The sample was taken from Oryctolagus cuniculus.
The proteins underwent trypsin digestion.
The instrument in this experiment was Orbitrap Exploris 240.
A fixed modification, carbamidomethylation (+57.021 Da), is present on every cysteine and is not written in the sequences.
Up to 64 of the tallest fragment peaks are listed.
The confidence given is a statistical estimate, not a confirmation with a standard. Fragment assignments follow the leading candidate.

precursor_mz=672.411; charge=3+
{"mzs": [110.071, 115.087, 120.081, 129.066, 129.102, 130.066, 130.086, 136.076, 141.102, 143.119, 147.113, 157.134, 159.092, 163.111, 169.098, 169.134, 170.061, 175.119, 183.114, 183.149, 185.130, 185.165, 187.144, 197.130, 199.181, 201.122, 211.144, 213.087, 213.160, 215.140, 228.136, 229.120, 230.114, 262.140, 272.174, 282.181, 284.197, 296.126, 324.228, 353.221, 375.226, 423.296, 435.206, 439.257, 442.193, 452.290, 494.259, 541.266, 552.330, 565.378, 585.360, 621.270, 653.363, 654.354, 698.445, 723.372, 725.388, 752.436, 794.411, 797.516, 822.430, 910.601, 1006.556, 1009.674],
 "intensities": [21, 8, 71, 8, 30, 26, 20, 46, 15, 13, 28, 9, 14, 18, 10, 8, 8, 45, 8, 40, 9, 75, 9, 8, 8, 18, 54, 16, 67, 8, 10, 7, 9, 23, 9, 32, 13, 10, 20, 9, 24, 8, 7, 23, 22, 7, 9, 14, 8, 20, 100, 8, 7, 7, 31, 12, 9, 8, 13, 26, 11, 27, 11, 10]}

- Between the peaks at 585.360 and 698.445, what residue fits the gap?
  The match is leucine or isoleucine (L/I): gap 113.085, residue mass 113.084.

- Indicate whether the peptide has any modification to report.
  No, none.

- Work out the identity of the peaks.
  147.113 [y1 +K]; 262.140 [y2 +D]; 375.226 [y3 +L]; 585.360 [y5 +PL]; 698.445 [y6 +L]; 797.516 [y7 +V]; 910.601 [y8 +L]; 1009.674 [y9 +V]; 213.160 [b2 +LV]; 284.197 [b3 +A]; 565.378 [b6 +PLA]; 1006.556 [b10]; 129.102 [y1-H2O]; 130.086 [y1-NH3]; 752.436 [y14-H2O++]; 185.165 [a2]; 282.181 [internal APL]; 324.228 [internal LPL]; 353.221 [internal APLA]; 423.296 [internal LVLP]; 439.257 [internal PLLD]; 442.193 [internal PDTQ]; 494.259 [internal PLAPD]; 541.266 [internal PDTQV]

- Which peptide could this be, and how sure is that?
  LVAPLAPDTQVLVLPLLDK (0.99)

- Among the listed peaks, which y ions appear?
  y1, y2, y3, y5, y6, y7, y8 and y9.